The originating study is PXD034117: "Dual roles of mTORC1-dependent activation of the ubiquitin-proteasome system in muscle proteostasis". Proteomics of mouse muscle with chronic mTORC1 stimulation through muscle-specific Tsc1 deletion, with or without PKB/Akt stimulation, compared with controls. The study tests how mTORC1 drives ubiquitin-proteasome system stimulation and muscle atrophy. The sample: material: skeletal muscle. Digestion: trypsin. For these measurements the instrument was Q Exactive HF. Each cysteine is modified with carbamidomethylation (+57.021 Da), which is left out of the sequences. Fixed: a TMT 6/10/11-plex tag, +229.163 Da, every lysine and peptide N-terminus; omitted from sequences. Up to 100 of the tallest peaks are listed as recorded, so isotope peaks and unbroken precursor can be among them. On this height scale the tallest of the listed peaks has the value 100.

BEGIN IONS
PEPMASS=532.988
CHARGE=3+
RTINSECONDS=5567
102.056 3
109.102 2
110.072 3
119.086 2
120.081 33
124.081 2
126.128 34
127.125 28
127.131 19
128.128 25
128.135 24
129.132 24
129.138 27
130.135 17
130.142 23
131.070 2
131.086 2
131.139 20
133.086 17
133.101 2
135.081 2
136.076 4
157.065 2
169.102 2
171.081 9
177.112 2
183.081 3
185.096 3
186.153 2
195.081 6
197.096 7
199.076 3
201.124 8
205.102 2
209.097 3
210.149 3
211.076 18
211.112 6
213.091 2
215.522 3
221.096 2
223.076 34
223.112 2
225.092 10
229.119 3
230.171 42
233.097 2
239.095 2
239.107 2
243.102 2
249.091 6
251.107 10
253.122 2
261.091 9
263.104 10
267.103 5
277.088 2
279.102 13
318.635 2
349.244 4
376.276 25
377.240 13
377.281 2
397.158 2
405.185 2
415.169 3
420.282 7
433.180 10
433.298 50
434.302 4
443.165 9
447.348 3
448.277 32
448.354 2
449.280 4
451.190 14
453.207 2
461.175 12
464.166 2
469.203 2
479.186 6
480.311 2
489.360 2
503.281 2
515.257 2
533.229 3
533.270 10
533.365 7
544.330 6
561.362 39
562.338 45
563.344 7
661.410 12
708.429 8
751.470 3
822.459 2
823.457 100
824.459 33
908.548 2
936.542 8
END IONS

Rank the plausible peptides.
FALFDLVEGK
Conf.: confident
Not ruled out: -

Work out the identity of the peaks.
y1 = 376.276, y2 = 433.298, y3 = 562.338, y4 = 661.410, b1 = 377.240, b2 = 448.277, b3 = 561.362, b4 = 708.429, b5 = 823.457, b6 = 936.542, y3-18 = 544.330, a1 = 349.244, a2 = 420.282, a6 = 908.548, int. DL-28 = 201.124, int. DL = 229.119, int. FD = 263.104, E immonium = 102.056, F immonium = 120.081, tag ion = 230.171, reporter = 126.128, reporter = 127.125, reporter = 127.131, reporter = 128.128, reporter = 128.135, reporter = 129.132, reporter = 129.138, reporter = 130.135, reporter = 130.142, reporter = 131.139, y1 iso1 = 377.281, y2 iso1 = 434.302, b2 iso1 = 449.280, y3 iso1 = 563.344, b5 iso1 = 824.459

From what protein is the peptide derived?
Myomesin-1 (Myom1, Q62234), residues 677 to 686.

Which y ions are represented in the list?
y1, y2, y3 and y4.

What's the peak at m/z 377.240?
At m/z 377.240 the ion is b1, which denotes the first residue (F), charge 1+.

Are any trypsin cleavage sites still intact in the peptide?
Count: 0.